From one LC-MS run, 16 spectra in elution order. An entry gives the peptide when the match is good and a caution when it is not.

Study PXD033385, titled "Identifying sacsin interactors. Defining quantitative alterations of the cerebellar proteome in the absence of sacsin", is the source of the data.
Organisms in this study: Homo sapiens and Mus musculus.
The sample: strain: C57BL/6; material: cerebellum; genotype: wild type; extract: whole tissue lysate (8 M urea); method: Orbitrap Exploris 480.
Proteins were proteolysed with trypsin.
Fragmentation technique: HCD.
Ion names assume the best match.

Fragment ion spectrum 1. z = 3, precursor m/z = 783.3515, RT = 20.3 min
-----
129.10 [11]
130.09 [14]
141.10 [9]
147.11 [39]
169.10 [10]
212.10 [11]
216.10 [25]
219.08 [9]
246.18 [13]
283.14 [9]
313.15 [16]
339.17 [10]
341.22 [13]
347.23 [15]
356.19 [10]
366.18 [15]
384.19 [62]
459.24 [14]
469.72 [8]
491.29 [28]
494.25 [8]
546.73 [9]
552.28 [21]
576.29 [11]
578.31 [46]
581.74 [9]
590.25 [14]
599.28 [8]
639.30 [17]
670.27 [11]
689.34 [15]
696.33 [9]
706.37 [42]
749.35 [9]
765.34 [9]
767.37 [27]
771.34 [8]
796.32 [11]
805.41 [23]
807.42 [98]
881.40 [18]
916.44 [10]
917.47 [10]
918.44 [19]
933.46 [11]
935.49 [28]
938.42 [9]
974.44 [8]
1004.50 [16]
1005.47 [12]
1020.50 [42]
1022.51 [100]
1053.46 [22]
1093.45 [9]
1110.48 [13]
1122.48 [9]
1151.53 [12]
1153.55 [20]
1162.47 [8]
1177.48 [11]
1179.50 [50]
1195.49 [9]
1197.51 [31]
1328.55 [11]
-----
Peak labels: none
Assignment: not identified
Precursor neutral mass: 2347.033 Da

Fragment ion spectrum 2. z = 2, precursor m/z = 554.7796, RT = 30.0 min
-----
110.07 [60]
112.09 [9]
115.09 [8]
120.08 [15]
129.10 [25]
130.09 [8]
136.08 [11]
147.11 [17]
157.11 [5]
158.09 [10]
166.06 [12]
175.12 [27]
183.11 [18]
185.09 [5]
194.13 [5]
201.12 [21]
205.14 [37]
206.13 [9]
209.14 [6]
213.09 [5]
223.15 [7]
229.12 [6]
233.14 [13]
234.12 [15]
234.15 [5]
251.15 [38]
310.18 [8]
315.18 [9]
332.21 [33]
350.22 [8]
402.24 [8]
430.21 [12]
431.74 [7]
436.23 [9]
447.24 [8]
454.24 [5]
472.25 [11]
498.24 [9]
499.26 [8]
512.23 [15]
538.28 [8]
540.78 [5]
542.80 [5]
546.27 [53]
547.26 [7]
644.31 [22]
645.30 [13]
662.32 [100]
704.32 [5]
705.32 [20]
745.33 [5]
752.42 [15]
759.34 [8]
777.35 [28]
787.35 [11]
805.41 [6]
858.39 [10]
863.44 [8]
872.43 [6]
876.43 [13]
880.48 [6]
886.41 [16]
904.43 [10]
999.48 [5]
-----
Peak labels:
175.12: y1+ +R
436.23: y3+ +NF
662.32: y5+ +PE
759.34: y6+ +D[Dehydrated]
498.24: y8++ +HV
251.15: b2+ +LH
350.22: b3+ +V
447.24: b4+ +D[Dehydrated]
157.11: y1-H2O+
158.09: y1-NH3+
547.26: y4-H2O+
644.31: y5-H2O+
645.30: y5-NH3+
233.14: b2-H2O+
332.21: b3-H2O+
223.15: a2+
546.27: parent-NH3++
110.07: Imm-H
112.09: Imm-R-NH3
120.08: Imm-F
Assignment: LHVD[Dehydrated]PENFR (prob. 70%); none of these (prob. 30%)
Precursor neutral mass: 1107.545 Da

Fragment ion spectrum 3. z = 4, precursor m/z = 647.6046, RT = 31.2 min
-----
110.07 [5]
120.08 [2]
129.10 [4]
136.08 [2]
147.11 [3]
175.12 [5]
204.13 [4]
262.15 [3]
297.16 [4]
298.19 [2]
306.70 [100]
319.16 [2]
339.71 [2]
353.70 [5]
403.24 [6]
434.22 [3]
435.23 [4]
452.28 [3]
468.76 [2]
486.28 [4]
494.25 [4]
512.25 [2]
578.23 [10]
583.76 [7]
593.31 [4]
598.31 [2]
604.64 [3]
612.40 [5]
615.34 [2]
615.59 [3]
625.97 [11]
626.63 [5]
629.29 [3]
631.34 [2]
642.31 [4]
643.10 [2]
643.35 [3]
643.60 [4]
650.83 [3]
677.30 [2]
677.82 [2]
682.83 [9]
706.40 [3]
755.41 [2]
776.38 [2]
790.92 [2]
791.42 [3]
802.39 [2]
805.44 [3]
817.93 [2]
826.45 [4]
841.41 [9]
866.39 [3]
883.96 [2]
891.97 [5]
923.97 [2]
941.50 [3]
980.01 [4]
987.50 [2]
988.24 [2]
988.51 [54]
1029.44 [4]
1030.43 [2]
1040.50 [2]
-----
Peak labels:
175.12: y1+ +R
612.40: y5+
306.70: y5++
755.41: y13++
826.45: y15++ +AA
891.97: y16++ +M
941.50: y17++ +V
494.25: b4+
593.31: b5+ +V
297.16: b5++
706.40: b6+ +I
353.70: b6++
403.24: b7++ +V
468.76: b8++ +M
988.51: b18++
298.19: y5-NH3++
817.93: y15-NH3++
643.10: parent-H2O++++
643.35: parent-NH3++++
110.07: Imm-H
643.60: parent-NH3++++ iso1
Assignment: Q[Deamidated]RAHVIVMAATNRPNSIDPALRR (prob. 75%); none of these (prob. 25%)
Precursor neutral mass: 2586.389 Da

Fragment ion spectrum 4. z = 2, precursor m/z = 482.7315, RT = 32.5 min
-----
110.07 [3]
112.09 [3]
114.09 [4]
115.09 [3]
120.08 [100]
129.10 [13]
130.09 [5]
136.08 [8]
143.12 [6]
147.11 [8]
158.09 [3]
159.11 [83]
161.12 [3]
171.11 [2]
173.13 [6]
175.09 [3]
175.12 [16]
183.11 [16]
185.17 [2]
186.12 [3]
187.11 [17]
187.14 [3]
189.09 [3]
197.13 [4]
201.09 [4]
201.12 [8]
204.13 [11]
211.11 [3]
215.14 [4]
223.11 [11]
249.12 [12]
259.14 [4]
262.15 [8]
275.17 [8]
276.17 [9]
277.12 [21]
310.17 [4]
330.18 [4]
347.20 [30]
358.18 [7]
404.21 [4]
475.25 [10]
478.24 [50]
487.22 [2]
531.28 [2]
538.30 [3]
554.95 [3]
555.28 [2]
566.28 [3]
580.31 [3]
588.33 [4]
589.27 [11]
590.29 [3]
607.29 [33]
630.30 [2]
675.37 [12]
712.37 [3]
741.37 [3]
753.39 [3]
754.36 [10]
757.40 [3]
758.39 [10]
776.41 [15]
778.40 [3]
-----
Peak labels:
175.12: y1+ +R
276.17: y2+ +T
347.20: y3+ +A
478.24: y4+ +M
607.29: y5+ +E
754.36: y6+ +F
211.11: b2+ +[Glu->pyro-Glu]-EV
358.18: b3+ +F
487.22: b4+ +E
158.09: y1-NH3+
259.14: y2-NH3+
589.27: y5-H2O+
183.11: a2+
330.18: a3+
249.12: FE-CO internal
277.12: FE internal
112.09: Imm-R-NH3
120.08: Imm-F
Assignment: [Glu->pyro-Glu]-EVFEMATR (prob. 75%); none of these (prob. 25%)
Precursor neutral mass: 963.448 Da

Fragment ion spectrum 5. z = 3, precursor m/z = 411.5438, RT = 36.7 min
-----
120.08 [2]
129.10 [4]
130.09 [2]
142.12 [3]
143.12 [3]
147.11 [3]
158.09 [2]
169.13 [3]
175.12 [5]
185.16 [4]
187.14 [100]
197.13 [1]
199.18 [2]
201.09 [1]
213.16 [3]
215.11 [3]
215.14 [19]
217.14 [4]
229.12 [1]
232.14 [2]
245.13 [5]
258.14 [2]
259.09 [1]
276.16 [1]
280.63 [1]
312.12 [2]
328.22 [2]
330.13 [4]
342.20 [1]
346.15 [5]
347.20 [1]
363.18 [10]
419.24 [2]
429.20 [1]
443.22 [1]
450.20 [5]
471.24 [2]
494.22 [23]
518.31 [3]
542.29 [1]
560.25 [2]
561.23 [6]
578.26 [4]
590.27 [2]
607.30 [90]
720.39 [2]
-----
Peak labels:
147.11: y1+ +K
276.16: y2+ +E
450.20: y4+ +CA
578.26: y5+ +Q
213.16: b2+ +LV
342.20: b3+ +E
471.24: b4+ +E
542.29: b5+ +A
129.10: y1-H2O+
130.09: y1-NH3+
258.14: y2-H2O+
560.25: y5-H2O+
561.23: y5-NH3+
280.63: y5-H2O++
185.16: a2+
Assignment: LVEEAIQCAEK (prob. 90%)
PTMs: none
Formula: C52H89N13O19S
Matched intensity: 12%
Bonds covered: 8 of 10
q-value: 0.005
Precursor neutral mass: 1231.610 Da

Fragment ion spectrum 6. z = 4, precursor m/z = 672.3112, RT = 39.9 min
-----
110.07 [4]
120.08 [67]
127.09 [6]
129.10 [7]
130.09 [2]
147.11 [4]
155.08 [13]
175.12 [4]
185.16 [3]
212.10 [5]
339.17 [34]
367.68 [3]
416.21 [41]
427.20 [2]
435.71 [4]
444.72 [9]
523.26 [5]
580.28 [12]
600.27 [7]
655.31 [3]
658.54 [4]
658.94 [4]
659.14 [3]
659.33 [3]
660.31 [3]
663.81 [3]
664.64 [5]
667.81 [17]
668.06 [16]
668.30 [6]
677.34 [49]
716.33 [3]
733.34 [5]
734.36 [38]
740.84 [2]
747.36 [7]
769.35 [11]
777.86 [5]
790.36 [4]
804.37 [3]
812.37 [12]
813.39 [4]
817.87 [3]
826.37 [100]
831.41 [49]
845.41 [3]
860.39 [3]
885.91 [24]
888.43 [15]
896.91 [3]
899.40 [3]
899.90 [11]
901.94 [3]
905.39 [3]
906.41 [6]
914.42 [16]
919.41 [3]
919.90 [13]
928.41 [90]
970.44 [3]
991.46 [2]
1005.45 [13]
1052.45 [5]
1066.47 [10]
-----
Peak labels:
175.12: y1+ +R
523.26: y4+ +SNF
580.28: y5+ +G
677.34: y6+ +P
339.17: y6++
734.36: y7+ +G
367.68: y7++
831.41: y8+ +P
416.21: y8++
888.43: y9+ +G
444.72: y9++
896.91: y19++
970.44: y20++ +F
747.36: b8+
1066.47: b11+ +FGD
740.84: b16++
769.35: b17++ +G
826.37: b18++ +N
899.90: b19++ +F
600.27: b19+++
928.41: b20++ +G
1005.45: b22++ +PG
659.33: y6-H2O+
660.31: y6-NH3+
435.71: y9-H2O++
919.41: b20-H2O++
919.90: b20-NH3++
667.81: parent-H2O++++
668.06: parent-NH3++++
127.09: GP-CO internal
155.08: GP internal
212.10: GPG internal
120.08: Imm-F
668.30: parent-NH3++++ iso1
Assignment: SGR[Methyl]GGNFGFGDSRGGGGNFGPGPGSNFR (prob. 70%); SGRGGNFGFGDSR[Methyl]GGGGNFGPGPGSNFR (prob. 5%); none of these (prob. 25%)
The fragments leave the site open.
Precursor neutral mass: 2685.216 Da

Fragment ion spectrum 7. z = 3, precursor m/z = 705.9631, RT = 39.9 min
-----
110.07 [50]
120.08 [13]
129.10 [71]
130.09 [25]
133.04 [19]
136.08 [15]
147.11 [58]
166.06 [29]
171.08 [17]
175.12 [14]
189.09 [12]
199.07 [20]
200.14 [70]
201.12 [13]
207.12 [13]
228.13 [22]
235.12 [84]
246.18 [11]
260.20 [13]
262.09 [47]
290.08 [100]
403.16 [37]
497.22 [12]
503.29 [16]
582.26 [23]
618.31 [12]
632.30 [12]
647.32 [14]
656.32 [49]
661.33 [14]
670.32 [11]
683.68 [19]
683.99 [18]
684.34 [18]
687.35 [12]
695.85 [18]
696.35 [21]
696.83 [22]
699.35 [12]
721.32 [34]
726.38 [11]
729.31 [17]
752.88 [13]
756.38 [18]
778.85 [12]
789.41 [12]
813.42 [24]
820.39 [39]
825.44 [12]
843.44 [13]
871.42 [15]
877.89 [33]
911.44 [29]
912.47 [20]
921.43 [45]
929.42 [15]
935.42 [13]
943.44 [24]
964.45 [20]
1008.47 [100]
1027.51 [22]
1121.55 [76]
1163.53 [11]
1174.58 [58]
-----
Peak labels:
147.11: y1+ +K
729.31: y11++
877.89: y14++ +PTV
129.10: y1-H2O+
130.09: y1-NH3+
136.08: Imm-Y
Assignment: MDDPTVNWSNERYEECK (prob. 85%); none of these (prob. 15%)
PTMs: none
Formula: C88H130N24O33S2
Matched intensity: 13%
Bonds covered: 3 of 16
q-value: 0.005
Precursor neutral mass: 2114.867 Da

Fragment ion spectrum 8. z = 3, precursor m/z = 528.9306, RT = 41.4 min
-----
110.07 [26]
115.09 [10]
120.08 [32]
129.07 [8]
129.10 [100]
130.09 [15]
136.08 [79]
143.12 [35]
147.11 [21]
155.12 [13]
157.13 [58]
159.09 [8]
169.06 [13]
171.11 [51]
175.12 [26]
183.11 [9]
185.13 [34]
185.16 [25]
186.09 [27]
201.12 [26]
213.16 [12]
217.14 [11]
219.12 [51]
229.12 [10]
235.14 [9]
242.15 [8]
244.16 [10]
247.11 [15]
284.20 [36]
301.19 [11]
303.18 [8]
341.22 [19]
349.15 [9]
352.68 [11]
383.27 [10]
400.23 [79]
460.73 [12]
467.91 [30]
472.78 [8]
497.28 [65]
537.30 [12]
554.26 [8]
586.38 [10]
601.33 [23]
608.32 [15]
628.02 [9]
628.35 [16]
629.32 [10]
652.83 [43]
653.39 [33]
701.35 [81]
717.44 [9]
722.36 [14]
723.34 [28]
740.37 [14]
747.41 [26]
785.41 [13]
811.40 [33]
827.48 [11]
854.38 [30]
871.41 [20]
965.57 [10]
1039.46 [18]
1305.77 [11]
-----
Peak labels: none
Assignment: not identified
Precursor neutral mass: 1583.770 Da

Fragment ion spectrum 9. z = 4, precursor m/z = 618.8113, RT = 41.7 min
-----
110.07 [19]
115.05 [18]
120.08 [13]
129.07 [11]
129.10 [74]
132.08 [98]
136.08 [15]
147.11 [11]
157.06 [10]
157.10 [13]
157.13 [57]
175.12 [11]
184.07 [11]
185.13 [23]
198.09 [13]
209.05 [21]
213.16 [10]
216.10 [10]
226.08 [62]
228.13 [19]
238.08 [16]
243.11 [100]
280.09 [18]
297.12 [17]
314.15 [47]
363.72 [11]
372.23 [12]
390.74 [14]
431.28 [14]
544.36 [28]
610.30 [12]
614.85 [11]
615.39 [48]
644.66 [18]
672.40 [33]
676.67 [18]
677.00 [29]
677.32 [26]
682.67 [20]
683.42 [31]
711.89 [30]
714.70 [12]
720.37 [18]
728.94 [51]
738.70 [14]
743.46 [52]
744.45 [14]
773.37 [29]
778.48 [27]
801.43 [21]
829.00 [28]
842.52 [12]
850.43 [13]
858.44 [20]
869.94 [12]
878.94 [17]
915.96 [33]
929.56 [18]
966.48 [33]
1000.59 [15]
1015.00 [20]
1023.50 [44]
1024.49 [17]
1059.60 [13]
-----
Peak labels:
147.11: y1+ +K
431.28: y3+ +QR
544.36: y4+ +L
615.39: y5+ +A
743.46: y6+ +Q
372.23: y6++
842.52: y7+ +V
929.56: y8+ +S
1000.59: y9+ +A
614.85: y11++ +DL
801.43: y14++ +YGH[Oxidation]
858.44: y15++ +N
915.96: y16++ +D
966.48: y17++ +T
644.66: y17+++
1023.50: y18++ +N
682.67: y18+++
720.37: y19+++ +L
243.11: b2+ +NQ
314.15: b3+ +A
129.10: y1-H2O+
363.72: y6-NH3++
1015.00: y18-NH3++
226.08: b2-NH3+
297.12: b3-NH3+
157.13: AL-CO internal
185.13: AL internal
198.09: NT-H2O internal
216.10: NT internal
228.13: LN internal
110.07: Imm-H
136.08: Imm-Y
Assignment: NQALNTDNYGH[Oxidation]DLASVQALQRK (prob. 55%); none of these (prob. 45%)
Precursor neutral mass: 2471.216 Da

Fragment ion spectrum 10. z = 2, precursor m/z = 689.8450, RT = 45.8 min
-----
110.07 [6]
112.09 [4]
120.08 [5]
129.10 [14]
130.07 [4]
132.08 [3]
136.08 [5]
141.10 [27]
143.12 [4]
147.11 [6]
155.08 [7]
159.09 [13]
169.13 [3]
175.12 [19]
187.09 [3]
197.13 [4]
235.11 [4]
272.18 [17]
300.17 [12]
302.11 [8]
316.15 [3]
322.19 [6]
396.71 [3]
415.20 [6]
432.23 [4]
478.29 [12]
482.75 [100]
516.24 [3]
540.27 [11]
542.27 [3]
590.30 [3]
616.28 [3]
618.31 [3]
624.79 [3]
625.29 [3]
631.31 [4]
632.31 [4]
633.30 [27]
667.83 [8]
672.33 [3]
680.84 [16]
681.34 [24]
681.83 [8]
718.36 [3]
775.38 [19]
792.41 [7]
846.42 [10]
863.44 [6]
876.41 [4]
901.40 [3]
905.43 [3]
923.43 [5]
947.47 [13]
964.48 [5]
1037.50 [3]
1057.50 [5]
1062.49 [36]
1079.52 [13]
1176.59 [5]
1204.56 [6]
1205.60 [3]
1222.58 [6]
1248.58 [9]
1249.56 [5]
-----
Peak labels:
175.12: y1+ +R
322.19: y2+ +F
478.29: y3+ +R
792.41: y6+ +GQE
396.71: y6++
863.44: y7+ +A
432.23: y7++
964.48: y8+ +T
482.75: y8++
1079.52: y9+ +D
540.27: y9++
633.30: y10++ +W
300.17: b2+ +IW
415.20: b3+ +D
516.24: b4+ +T
901.40: b8+
1057.50: b9+ +R
1204.56: b10+ +F
590.30: y4-NH3+
718.36: y5-NH3+
775.38: y6-NH3+
846.42: y7-NH3+
947.47: y8-NH3+
1062.49: y9-NH3+
1248.58: y10-NH3+
624.79: y10-NH3++
272.18: a2+
680.84: parent-H2O++
681.34: parent-NH3++
302.11: WD internal
112.09: Imm-R-NH3
120.08: Imm-F
159.09: Imm-W
Assignment: IWDTAGQERFR (prob. 65%); LWDTAGQERFR (prob. 30%)
I/L variants: identical fragment masses.
Precursor neutral mass: 1377.675 Da

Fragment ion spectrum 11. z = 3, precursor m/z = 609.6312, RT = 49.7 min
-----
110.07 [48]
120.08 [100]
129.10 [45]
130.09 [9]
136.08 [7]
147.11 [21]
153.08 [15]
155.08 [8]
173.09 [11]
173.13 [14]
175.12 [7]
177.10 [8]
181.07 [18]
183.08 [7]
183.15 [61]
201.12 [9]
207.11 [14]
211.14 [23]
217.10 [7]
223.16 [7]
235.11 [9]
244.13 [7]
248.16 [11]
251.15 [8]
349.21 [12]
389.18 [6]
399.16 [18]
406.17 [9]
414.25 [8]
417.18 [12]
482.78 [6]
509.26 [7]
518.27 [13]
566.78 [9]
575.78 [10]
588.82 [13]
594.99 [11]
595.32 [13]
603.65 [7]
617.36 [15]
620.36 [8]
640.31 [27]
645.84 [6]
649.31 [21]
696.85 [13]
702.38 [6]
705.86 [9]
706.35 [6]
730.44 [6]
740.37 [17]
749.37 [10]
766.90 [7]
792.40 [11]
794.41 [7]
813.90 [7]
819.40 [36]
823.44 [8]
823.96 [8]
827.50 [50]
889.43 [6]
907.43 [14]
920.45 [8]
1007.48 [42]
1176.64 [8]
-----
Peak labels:
147.11: y1+ +K
248.16: y2+ +T
349.21: y3+ +T
620.36: y6+ +GTI
792.40: y8+ +GD
907.43: y9+ +D
518.27: y10++ +K
575.78: y11++ +D
649.31: y12++ +F
705.86: y13++ +L
740.37: y14++ +S[Dehydrated]
813.90: y15++ +F
417.18: b4+
920.45: b8+
129.10: y1-H2O+
130.09: y1-NH3+
889.43: y9-H2O+
509.26: y10-H2O++
566.78: y11-H2O++
640.31: y12-H2O++
696.85: y13-H2O++
183.08: b2-H2O+
399.16: b4-H2O+
173.09: a2+
389.18: a4+
120.08: Imm-F
Assignment: EAFS[Dehydrated]LFDKDGDGTITTK (prob. 65%); EAFSLFD[Dehydrated]KDGDGTITTK (prob. 15%); none of these (prob. 20%)
The fragments leave the site open.
Precursor neutral mass: 1825.872 Da

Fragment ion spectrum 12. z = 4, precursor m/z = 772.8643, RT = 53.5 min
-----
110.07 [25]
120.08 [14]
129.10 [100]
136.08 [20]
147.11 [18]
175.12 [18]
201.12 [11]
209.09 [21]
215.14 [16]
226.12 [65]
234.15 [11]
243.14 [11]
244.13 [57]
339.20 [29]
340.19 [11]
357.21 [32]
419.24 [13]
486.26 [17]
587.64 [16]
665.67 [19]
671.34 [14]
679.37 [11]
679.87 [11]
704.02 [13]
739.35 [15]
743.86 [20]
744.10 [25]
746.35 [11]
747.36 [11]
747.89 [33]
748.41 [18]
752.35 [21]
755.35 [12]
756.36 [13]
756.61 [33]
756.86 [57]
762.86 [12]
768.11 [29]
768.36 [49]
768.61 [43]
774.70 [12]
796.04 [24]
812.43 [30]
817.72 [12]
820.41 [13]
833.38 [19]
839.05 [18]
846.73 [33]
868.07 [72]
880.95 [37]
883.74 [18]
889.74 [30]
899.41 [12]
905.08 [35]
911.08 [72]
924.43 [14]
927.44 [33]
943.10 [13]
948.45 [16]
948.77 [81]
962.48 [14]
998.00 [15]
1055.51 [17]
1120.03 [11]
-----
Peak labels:
175.12: y1+ +R
419.24: y3+ +LM
679.37: y11++
747.89: y12++ +H
812.43: y13++ +E
880.95: y14++ +H
587.64: y14+++
962.48: y15++ +Y
998.00: y16++ +A
665.67: y16+++
1055.51: y17++ +D
704.02: y17+++
1120.03: y18++ +E
796.04: y19+++ +M[Oxidation]
839.05: y20+++ +E
868.07: y21+++ +S
911.08: y22+++ +E
948.77: y23+++ +L
743.86: y24++++ +K
244.13: b2+ +DK
357.21: b3+ +L
486.26: b4+ +E
226.12: b2-H2O+
339.20: b3-H2O+
340.19: b3-NH3+
756.61: parent-CH4SO++++
768.11: parent-H2O++++
768.36: parent-NH3++++
215.14: LE-CO internal
243.14: LE internal
110.07: Imm-H
136.08: Imm-Y
679.87: y11++ iso1
744.10: y24++++ iso1
756.86: parent-CH4SO++++ iso1
768.61: parent-NH3++++ iso1
Assignment: DKLESEM[Oxidation]EDAYHEHQANLLRQDLMR selected as M+1 (prob. 99%)
PTMs: oxidation on M7
Formula: C128H203N39O46S2
Matched intensity: 66%
Bonds covered: 16 of 24
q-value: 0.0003
Precursor neutral mass: 3087.428 Da (M+1 peak)

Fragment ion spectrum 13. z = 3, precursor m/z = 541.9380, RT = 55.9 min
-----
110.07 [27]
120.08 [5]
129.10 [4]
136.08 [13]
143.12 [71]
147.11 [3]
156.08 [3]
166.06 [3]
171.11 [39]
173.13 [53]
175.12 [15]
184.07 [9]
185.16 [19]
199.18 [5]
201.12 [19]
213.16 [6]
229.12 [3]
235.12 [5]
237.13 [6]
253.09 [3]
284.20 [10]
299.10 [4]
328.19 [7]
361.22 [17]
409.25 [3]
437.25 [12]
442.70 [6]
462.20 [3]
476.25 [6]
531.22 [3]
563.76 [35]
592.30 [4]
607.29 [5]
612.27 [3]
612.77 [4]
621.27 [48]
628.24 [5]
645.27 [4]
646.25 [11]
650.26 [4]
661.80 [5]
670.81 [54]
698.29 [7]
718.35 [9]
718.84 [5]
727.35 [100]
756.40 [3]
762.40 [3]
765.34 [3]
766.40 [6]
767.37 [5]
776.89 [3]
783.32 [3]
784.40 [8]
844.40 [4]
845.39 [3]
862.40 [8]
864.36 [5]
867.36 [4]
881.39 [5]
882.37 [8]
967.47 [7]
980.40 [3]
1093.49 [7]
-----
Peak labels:
175.12: y1+ +R
361.22: y3+ +SV
476.25: y4+ +D
607.29: y5+ +M
862.40: y8+ +PGT
621.27: y11++ +D[Cation:Na]LE
670.81: y12++ +V
727.35: y13++ +L
776.89: y14++ +V
171.11: b2+ +AV
284.20: b3+ +L
762.40: b7+
844.40: y8-H2O+
612.27: y11-H2O++
661.80: y12-H2O++
718.35: y13-H2O++
718.84: y13-NH3++
143.12: a2+
185.16: VL-CO internal
213.16: VL internal
612.77: y11-H2O++ iso1
Assignment: AVLVDLEPGTMDSVR with a sodium ion in place of a proton (+21.982 Da) (unlocalised) (prob. 90%)
Precursor neutral mass: 1622.792 Da

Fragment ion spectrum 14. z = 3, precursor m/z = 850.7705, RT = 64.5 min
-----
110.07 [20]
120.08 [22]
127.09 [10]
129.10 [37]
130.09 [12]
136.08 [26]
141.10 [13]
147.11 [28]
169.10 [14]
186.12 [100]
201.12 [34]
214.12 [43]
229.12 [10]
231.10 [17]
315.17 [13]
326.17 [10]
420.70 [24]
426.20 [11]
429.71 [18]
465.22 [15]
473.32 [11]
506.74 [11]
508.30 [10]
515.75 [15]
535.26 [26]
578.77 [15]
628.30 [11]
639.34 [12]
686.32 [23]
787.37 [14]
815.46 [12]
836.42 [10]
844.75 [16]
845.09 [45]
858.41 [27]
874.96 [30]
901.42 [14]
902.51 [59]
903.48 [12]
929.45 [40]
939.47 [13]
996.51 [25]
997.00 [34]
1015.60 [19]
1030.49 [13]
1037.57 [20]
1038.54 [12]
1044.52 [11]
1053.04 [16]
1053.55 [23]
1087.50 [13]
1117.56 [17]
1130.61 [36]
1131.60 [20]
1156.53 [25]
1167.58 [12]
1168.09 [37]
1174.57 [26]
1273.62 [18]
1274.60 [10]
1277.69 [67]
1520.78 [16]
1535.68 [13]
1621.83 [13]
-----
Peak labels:
147.11: y1+ +K
473.32: y4+ +RLG
815.46: y7+ +NLD
902.51: y8+ +S
1015.60: y9+ +I
508.30: y9++
1130.61: y10+ +D
1277.69: y11+ +F
639.34: y11++
1520.78: y14+ +GSV
1621.83: y15+ +T
686.32: b7+
787.37: b8+ +T
858.41: b9+ +A
429.71: b9++
929.45: b10+ +A
465.22: b10++
1030.49: b11+ +T
515.75: b11++
1087.50: b12+ +G
1174.57: b13+ +S
1273.62: b14+ +V
1535.68: b16+ +FD
1117.56: b22++
129.10: y1-H2O+
130.09: y1-NH3+
186.12: y2-H2O+
1167.58: y24-NH3++
420.70: b9-H2O++
506.74: b11-H2O++
535.26: b12-H2O++
1156.53: b13-H2O+
578.77: b13-H2O++
628.30: b14-H2O++
844.75: parent-H2O+++
845.09: parent-NH3+++
201.12: IS internal
214.12: GGV internal
229.12: DI internal
315.17: ISN internal
120.08: Imm-F
Assignment: [Carbamyl]-RGTGGVDTAATGSVFDISNLDRLGK (prob. 40%); none of these (prob. 60%)
Precursor neutral mass: 2549.290 Da

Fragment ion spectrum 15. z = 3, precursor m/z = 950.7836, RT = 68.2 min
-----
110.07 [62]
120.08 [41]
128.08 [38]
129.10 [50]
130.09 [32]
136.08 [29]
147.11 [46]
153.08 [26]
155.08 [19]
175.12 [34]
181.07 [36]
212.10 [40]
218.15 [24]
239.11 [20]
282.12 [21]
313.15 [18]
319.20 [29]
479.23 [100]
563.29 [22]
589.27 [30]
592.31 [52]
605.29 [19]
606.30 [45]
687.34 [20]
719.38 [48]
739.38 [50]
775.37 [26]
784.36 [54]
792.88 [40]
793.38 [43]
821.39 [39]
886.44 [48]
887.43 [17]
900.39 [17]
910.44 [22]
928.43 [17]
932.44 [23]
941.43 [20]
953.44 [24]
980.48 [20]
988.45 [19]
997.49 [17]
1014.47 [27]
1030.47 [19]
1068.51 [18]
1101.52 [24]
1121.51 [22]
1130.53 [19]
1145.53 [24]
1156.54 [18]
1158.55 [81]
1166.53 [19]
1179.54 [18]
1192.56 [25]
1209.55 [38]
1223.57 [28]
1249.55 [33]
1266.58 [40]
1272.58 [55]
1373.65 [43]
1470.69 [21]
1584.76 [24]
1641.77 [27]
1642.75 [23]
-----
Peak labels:
147.11: y1+ +K
218.15: y2+ +A
319.20: y3+ +T
479.23: y4+ +C[Carbamidomethyl]
592.31: y5+ +I
739.38: y6+ +F
886.44: y7+ +F
1158.55: y10+ +GSQ
1373.65: y12+ +TN
687.34: y12++
1584.76: y14+ +PN
792.88: y14++
1641.77: y15+ +G
821.39: y15++
181.07: b1+ +[Carbamyl]-H
282.12: b2+ +T
606.30: b6+
719.38: b7+ +L
1209.55: b12+
605.29: b12++
1266.58: b13+ +G
129.10: y1-H2O+
130.09: y1-NH3+
997.49: y8-NH3+
784.36: y14-NH3++
1121.51: b11-NH3+
1249.55: b13-NH3+
153.08: a1+
155.08: GP internal
212.10: PN internal
313.15: PNT internal
110.07: Imm-H
120.08: Imm-F
793.38: y14++ iso1
Assignment: [Carbamyl]-HTGPGILSM[Oxidation]ANAGPNTNGSQFFIC[Carbamidomethyl]TAK (prob. 35%); none of these (prob. 65%)
Precursor neutral mass: 2849.329 Da

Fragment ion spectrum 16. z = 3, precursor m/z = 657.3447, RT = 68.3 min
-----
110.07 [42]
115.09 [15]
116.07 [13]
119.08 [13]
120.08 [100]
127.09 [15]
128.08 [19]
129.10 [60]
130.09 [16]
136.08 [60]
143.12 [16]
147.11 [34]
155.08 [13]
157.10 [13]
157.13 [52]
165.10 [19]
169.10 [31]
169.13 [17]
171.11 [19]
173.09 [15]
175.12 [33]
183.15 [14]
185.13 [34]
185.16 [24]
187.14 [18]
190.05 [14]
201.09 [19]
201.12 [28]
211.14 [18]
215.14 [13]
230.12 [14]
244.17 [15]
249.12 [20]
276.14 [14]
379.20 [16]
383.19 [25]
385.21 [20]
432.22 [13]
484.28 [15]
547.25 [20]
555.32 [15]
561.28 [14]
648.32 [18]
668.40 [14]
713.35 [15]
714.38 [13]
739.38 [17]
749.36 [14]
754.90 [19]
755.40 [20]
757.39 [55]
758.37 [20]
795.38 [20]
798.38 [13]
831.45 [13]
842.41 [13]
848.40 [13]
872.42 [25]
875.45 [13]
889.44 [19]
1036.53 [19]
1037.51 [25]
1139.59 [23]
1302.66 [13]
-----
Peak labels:
175.12: y1+ +R
432.22: y4+ +ST[Dehydrated]S
547.25: y5+ +D
757.39: y7+ +PL
379.20: y7++
872.42: y8+ +D
1139.59: y11+ +PAV
185.13: b2+ +AI
385.21: b4+ +AE
555.32: b6+ +LG
668.40: b7+ +I
831.45: b8+ +Y
739.38: y7-H2O+
561.28: y11-H2O++
157.13: a2+
383.19: PAVD internal
136.08: Imm-Y
Assignment: AIAELGIYPAVDPLDST[Dehydrated]SR (prob. 45%); AIAELGIYPAVDPLDS[Dehydrated]TSR (prob. 20%); AIAELGIYPAVDPLDSTS[Dehydrated]R (prob. 20%)
The fragments leave the site open.
Precursor neutral mass: 1969.012 Da